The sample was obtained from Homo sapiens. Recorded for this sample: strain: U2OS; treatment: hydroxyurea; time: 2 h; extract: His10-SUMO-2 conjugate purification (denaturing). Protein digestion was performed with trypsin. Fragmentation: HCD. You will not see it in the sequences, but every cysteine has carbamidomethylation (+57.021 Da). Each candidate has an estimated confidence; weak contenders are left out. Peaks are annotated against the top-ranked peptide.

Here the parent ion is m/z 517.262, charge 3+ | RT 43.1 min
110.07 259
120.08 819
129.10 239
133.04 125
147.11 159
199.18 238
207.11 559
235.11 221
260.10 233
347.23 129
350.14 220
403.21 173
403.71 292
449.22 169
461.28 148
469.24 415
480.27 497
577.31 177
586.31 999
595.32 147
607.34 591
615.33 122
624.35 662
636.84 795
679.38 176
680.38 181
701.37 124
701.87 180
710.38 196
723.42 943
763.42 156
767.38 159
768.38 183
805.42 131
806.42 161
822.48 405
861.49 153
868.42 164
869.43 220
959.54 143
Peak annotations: 147.11 -> y1, 461.28 -> y4, 624.35 -> y5, 723.42 -> y6, 822.48 -> y7, 959.54 -> y8, 480.27 -> y8 2+, 586.31 -> y10 2+, 636.84 -> y11 2+, 710.38 -> y12 2+, 129.10 -> y1-H2O, 577.31 -> y10-H2O 2+, 701.37 -> y12-H2O 2+, 260.10 -> b2-H2O, 207.11 -> int YA-CO, 235.11 -> int YA, 350.14 -> int PDH, 449.22 -> int PDHV, 110.07 -> immonium H, 120.08 -> immonium F, 701.87 -> y12-H2O 2+ isotope
Peptide call: (carb)-SFTPDHVVYARSK
Confidence: confident, 99%
Theoretical neutral mass: 1548.7685 Da; Cleavages seen: 9 of 12; Protein's organism: Homo sapiens
Looks chimeric with: KNEPPLTCPYSLK (3+, m/z 516.27): 347.23 -> y3, 469.24 -> b4, 607.34 -> y5, 679.38 -> b6, 767.38 -> y6, 868.42 -> y7